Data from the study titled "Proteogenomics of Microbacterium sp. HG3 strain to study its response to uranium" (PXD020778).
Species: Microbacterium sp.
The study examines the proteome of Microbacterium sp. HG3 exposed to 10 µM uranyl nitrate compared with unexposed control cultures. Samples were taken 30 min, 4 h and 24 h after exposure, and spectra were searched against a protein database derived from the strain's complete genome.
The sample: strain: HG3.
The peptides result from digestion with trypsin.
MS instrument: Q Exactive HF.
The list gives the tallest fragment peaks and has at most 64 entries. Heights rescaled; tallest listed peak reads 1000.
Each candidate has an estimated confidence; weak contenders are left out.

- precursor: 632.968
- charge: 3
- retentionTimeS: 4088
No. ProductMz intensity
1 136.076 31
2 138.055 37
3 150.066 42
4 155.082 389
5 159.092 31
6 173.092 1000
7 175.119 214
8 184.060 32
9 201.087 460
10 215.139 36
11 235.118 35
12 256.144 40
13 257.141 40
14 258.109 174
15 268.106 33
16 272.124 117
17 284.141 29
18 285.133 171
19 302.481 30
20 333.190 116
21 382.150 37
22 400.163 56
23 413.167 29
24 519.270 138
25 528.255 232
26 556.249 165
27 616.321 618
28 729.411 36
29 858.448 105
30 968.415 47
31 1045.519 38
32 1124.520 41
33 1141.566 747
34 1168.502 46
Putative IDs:
* AEGVDFHPADEIPWSAR (confident)
Modified residues: none; Elemental formula: C85H121N23O27; Monoisotopic mass: 1895.8802 Da; Bonds covered: 9 of 16; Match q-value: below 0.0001; Measured neutral mass: 1895.882 Da; Stretches of unproven order: A1-E2, V4-H7, P8-D10, S15-A16
Peaks accounted for: 159.092 [imm W], 173.092 [a2], 175.119 [y1], 201.087 [b2], 235.118 [internal HP], 256.144 [internal PW-CO], 257.141 [internal FH-CO], 258.109 [b3], 272.124 [internal GVD], 284.141 [internal PW], 285.133 [internal FH], 333.190 [y3], 400.163 [internal DFH], 413.167 [internal PADE], 519.270 [y4], 616.321 [y5], 729.411 [y6], 858.448 [y7], 1141.566 [y10], 1168.502 [b11]